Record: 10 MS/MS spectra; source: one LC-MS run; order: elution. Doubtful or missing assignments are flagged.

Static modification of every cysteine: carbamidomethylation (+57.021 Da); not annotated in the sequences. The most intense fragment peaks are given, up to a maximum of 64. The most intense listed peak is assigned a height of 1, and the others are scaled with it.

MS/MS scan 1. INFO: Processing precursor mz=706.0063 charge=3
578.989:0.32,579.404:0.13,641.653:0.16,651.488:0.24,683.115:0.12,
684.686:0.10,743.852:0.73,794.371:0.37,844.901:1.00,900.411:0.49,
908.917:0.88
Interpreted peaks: 743.852 [y13^2]; 794.371 [y14^2]; 844.901 [y15^2]; 908.917 [y16^2]; 900.411 [y16-NH3^2]
Rank 1: IWQTTPANPEENETSSRR 60%

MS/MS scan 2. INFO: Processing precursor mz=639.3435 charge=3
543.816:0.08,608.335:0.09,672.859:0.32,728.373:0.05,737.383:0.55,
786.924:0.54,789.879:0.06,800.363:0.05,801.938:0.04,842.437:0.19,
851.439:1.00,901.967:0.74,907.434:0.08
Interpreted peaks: 543.816 [y9^2]; 608.335 [y10^2]; 672.859 [y11^2]; 737.383 [y12^2]; 786.924 [y13^2]; 851.439 [y14^2]; 901.967 [y15^2]; 728.373 [y12-H2O^2]; 842.437 [y14-H2O^2]
Rank 1: LTEVEEESIRLQEGKR 90%
Theoretical neutral mass: 1915.0011 Da | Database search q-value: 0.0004 | Order taken from the database: S8-R16

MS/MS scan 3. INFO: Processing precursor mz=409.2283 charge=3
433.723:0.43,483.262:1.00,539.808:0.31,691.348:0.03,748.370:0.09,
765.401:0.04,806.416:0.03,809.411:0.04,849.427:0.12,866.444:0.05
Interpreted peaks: 765.401 [y6]; 866.444 [y7]; 433.723 [y7^2]; 483.262 [y8^2]; 539.808 [y9^2]; 691.348 [y5-NH3]; 748.370 [y6-NH3]; 849.427 [y7-NH3]
Rank 1: FLVTGDVYRR 90%
Theoretical neutral mass: 1224.6615 Da | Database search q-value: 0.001 | Order taken from the database: G5-R10

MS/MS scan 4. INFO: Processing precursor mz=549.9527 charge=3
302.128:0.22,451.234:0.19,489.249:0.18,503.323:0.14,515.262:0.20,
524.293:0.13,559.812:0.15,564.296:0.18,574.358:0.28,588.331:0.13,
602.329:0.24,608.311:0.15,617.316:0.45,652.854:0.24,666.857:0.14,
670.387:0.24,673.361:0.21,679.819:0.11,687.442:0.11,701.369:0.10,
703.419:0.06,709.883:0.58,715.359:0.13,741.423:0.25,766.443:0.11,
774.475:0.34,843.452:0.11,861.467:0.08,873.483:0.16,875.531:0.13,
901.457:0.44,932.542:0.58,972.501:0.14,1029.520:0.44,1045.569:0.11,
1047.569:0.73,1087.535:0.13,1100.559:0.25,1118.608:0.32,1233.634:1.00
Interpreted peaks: 503.323 [y4]; 574.358 [y5]; 687.442 [y6]; 774.475 [y7]; 875.531 [y8]; 932.542 [y9]; 1047.569 [y10]; 524.293 [y10^2]; 1118.608 [y11]; 559.812 [y11^2]; 1233.634 [y12]; 617.316 [y12^2]; 666.857 [y13^2]; 608.311 [y12-H2O^2]; 701.369 [y14-H2O^2]
Rank 1: DISVDADGTSLAVKEK 99%
Theoretical neutral mass: 1646.8363 Da | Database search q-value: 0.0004 | Order taken from the database: D1-S3, V13-K16

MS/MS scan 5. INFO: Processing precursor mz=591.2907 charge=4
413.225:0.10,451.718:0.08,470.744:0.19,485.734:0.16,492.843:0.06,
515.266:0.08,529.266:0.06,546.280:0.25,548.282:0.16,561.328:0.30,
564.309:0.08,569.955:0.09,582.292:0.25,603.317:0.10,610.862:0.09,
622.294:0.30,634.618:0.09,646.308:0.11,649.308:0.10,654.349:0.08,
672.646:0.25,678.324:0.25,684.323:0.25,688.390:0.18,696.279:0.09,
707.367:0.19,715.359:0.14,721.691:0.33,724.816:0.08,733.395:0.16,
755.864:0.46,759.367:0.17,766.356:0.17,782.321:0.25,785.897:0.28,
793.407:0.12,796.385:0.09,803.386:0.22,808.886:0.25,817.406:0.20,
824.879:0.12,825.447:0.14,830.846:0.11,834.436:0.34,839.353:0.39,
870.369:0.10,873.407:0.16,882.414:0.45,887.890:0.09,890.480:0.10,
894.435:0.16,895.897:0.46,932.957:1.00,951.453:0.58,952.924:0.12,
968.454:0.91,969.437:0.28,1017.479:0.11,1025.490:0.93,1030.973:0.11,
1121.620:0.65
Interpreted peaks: 688.390 [y6]; 825.447 [y7]; 413.225 [y7^2]; 470.744 [y8^2]; 808.886 [y13^2]; 882.414 [y14^2]; 932.957 [y15^2]; 622.294 [y15^3]; 968.454 [y16^2]; 1025.490 [y17^2]; 721.691 [y18^3]; 873.407 [y14-H2O^2]; 582.292 [b6-NH3]
Rank 1: AQINATFNRYQDDHGEEILK 90%
Theoretical neutral mass: 2361.1349 Da | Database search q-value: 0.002 | Order taken from the database: A1-Q2, N8-D12, G15-K20

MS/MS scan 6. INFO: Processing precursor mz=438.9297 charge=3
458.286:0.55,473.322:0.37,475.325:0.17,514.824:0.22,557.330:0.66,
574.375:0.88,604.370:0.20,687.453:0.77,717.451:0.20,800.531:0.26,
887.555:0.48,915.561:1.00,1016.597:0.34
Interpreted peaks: 473.322 [y4]; 574.375 [y5]; 687.453 [y6]; 800.531 [y7]; 915.561 [y8]; 458.286 [y8^2]; 514.824 [y9^2]; 557.330 [y5-NH3]
Rank 1: NATIDILTGLKR 99%
Theoretical neutral mass: 1313.7667 Da | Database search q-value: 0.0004 | Order taken from the database: N1-T3, G9-R12

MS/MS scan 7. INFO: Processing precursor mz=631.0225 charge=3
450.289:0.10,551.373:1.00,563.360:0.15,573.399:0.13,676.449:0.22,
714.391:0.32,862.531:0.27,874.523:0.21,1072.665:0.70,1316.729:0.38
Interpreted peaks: 450.289 [y3]; 563.360 [y4]; 676.449 [y5]; 862.531 [y6]; 1072.665 [y8]; 1316.729 [y10]; 714.391 [y11-NH3^2]
Rank 1: YAVIQDEPLWIIFKR 90%
Theoretical neutral mass: 1890.0404 Da | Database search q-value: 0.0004 | Order taken from the database: Y1-Q5, D6-E7, P8-L9, F13-R15

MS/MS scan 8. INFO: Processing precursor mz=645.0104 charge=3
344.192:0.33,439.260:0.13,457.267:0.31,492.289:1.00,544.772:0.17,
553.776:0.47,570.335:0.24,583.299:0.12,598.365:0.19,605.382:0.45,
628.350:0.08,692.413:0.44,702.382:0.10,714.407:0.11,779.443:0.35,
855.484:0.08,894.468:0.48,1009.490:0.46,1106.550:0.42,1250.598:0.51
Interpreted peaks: 492.289 [y4]; 605.382 [y5]; 692.413 [y6]; 779.443 [y7]; 894.468 [y8]; 1009.490 [y9]; 1106.550 [y10]; 553.776 [y10^2]; 1250.598 [y12]; 457.267 [b4]; 544.772 [y10-H2O^2]; 439.260 [b4-H2O]
Rank 1: LITELIGSPDDSSLGFLR 90%
Theoretical neutral mass: 1932.0204 Da | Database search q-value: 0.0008 | Order taken from the database: L1-E4, G7-S8, G15-R18

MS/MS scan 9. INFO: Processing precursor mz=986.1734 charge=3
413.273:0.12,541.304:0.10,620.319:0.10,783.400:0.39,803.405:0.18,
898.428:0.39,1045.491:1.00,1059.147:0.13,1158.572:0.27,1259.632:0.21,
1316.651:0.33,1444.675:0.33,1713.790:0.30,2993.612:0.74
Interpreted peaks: 783.400 [y7]; 898.428 [y8]; 1045.491 [y9]; 1158.572 [y10]; 1259.632 [y11]; 1316.651 [y12]
Rank 1: IVDIPTSALAFDPATGAGTIFDSGTVYTR 60%

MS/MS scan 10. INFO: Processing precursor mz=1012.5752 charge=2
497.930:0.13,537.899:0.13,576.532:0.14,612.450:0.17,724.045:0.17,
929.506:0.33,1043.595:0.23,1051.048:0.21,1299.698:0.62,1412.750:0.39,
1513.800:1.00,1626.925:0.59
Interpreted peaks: 929.506 [y8]; 1299.698 [y11]; 1412.750 [y12]; 1513.800 [y13]; 1626.925 [y14]
Rank 1: NVALLTLQELENGEVLLR 90%
Theoretical neutral mass: 2023.1314 Da | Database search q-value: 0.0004 | Order taken from the database: N1-L4, Q8-L10, E11-R18

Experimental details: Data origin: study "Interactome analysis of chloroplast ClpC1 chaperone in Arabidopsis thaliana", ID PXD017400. Derived from Arabidopsis thaliana. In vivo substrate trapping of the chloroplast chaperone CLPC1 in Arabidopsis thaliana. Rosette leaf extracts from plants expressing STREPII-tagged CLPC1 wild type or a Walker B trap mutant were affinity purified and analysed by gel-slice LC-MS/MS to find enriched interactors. Sample details: material: rosette leaf, StrepTactin affinity eluate. Digestion was done with trypsin. The experiment used Q Exactive as its mass spectrometer.